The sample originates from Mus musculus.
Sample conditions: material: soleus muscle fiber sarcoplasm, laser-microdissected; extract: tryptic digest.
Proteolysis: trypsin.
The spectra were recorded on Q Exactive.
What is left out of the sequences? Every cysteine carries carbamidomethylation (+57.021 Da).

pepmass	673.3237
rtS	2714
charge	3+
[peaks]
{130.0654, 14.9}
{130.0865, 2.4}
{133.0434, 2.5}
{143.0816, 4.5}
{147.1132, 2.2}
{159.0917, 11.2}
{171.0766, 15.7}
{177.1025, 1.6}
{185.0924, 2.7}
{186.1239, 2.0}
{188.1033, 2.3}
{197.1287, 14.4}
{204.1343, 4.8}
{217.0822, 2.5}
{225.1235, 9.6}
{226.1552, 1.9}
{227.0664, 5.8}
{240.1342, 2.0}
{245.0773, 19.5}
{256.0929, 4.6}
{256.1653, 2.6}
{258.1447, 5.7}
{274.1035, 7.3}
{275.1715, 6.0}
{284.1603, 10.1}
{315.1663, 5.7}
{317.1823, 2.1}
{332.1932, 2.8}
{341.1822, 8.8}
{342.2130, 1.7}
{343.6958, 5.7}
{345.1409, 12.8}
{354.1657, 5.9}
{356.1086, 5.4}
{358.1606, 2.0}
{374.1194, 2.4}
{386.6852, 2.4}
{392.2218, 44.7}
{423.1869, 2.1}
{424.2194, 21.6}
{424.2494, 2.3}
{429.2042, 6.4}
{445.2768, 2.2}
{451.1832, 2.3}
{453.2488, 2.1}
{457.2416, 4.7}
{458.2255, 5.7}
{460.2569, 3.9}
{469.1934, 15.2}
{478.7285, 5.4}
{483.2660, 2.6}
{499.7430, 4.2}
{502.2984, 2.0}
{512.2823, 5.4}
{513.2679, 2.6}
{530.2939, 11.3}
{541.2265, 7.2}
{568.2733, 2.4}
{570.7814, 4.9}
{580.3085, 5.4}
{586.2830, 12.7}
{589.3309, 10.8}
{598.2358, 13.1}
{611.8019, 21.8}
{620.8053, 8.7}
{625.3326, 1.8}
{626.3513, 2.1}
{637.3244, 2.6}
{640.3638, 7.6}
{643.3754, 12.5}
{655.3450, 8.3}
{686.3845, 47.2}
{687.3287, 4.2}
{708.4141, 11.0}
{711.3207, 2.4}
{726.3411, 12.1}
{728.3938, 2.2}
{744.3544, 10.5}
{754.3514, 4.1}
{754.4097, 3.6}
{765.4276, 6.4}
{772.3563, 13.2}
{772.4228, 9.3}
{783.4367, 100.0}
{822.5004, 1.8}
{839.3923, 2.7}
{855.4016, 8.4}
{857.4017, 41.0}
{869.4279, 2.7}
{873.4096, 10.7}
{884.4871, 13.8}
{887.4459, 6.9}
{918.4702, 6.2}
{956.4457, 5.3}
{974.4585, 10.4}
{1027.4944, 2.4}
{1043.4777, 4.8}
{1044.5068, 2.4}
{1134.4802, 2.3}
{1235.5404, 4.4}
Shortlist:
* KAAADEWTTCTPPSGLQGK (0.99)
Modifications: only the fixed ones
Molecular formula: C86H136N24O30S
Theoretical neutral mass: 2016.9575 Da
Error: -4.1 ppm
Backbone bonds with an ion: 15 of 18
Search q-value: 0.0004
Interpreted peaks:
147.1132 → y(1)
204.1343 → y(2)
332.1932 → y(3)
445.2768 → y(4)
502.2984 → y(5)
589.3309 → y(6)
686.3845 → y(7)
343.6958 → y(7)++
783.4367 → y(8)
392.2218 → y(8)++
884.4871 → y(9)
1044.5068 → y(10)
342.2130 → b(4)
457.2416 → b(5)
586.2830 → b(6)
772.3563 → b(7)
386.6852 → b(7)++
873.4096 → b(8)
974.4585 → b(9)
1134.4802 → b(10)
1235.5404 → b(11)
130.0865 → y(1)-NH3
186.1239 → y(2)-H2O
315.1663 → y(3)-NH3
765.4276 → y(8)-H2O
1027.4944 → y(10)-NH3
568.2733 → b(6)-H2O
754.3514 → b(7)-H2O
855.4016 → b(8)-H2O
956.4457 → b(9)-H2O
478.7285 → b(9)-H2O++
143.0816 → internal AA
185.0924 → internal PS
217.0822 → internal DE-CO
227.0664 → internal DE-H2O
240.1342 → internal SGL-H2O
245.0773 → internal DE
258.1447 → internal SGL
580.3085 → internal PPSGLQ
133.0434 → imm(C(cam))
159.0917 → imm(W)